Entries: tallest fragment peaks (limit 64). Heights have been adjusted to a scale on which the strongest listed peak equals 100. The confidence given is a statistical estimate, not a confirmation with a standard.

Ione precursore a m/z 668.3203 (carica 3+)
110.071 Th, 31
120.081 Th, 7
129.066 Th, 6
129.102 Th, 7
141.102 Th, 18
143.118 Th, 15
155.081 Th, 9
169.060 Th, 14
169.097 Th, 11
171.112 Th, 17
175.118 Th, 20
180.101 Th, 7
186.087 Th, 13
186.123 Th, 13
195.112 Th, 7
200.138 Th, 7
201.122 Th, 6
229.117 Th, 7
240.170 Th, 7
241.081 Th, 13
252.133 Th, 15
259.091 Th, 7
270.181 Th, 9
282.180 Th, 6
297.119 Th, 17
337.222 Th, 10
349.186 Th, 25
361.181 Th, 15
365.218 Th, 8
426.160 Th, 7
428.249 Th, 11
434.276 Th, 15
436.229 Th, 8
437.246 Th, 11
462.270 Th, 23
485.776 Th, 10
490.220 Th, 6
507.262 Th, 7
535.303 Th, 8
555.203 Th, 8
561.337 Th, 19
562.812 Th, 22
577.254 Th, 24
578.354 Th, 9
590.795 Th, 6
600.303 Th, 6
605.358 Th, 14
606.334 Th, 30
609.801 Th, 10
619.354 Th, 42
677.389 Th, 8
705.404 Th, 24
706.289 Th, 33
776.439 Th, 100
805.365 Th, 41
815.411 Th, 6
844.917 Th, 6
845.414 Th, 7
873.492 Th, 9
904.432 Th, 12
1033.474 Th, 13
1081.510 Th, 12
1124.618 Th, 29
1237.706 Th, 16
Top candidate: EGQEEVLK(cam)EVVESEGER
Match probability: 0.90
Other contenders: none close
PTMs: carbamidomethylation on K8
Calculated monoisotopic mass: 2001.9491 Da
Precursor mass error: -5.0 ppm
Matched intensity: 24%
Cleavages seen: 9 of 16
Protein: SWI/SNF complex subunit SMARCC2 (SMARCC2, Q8TAQ2)
Protein positions: 829-845
Order taken from the database: E1-Q3, E4-L7, V11-E12, G15-E16
Annotation:
169.060 → b2-H2O
175.118 → y1
297.119 → b3-H2O
361.181 → y3
426.160 → b4-H2O
428.249 → int LK(cam)E
490.220 → y4
555.203 → b5-H2O
577.254 → y5
590.795 → b10-H2O^2
609.801 → y10^2
805.365 → y7
844.917 → y14^2
845.414 → y14^2+i
904.432 → y8
1033.474 → y9
1081.510 → b9-H2O

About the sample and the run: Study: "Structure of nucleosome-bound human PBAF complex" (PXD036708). Sample origin: Homo sapiens. Conditions of this sample: strain: Expi293F; material: purified recombinant PBAF complex bound to acetylated nucleosome; treatment: DSS cross-linking with ADP-BeF3. For digestion, trypsin was used. Instrument = Q Exactive; fragmentation = HCD.